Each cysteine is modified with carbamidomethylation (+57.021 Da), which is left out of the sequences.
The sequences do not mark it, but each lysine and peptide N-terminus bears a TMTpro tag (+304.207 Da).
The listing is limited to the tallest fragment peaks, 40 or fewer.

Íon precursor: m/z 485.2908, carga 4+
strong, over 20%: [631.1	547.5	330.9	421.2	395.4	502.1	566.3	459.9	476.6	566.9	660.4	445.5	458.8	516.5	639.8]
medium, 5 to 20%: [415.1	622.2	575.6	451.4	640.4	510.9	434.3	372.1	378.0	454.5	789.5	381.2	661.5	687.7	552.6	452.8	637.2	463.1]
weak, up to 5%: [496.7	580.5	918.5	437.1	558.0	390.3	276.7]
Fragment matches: 451.4: y1+ +K, 552.6: y2+ +T, 276.7: y2++, 454.5: y5++ +QLN, 510.9: y6++ +L, 575.6: y7++ +E, 639.8: y8++ +E, 547.5: b2+ +EI, 660.4: b3+ +L, 330.9: b3++, 789.5: b4+ +E, 395.4: b4++, 918.5: b5+ +E, 459.9: b5++, 516.5: b6++ +L, 580.5: b7++ +Q, 637.2: b8++ +L, 445.5: y5-H2O++, 502.1: y6-H2O++, 631.1: y8-H2O++, 661.5: b3+ isotope
Putative peptide: EILEELQLNTK 99%
Mods: only the fixed ones; Bonds covered: 9 of 10; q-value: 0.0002; Protein: Recoverin (Rcvrn, P34057); Taxon: Mus musculus

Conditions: The sample was taken from Mus musculus. Experimental condition: material: retina; mixed conditions: nine mouse strains at 4, 12 and 18 months, both sexes, plus pooled carrier channel. Enzymatic digestion was performed using trypsin. Peptides were fragmented with CID and the spectra were recorded on Orbitrap Eclipse. The fragment scans are low resolution (about ±0.5 m/z).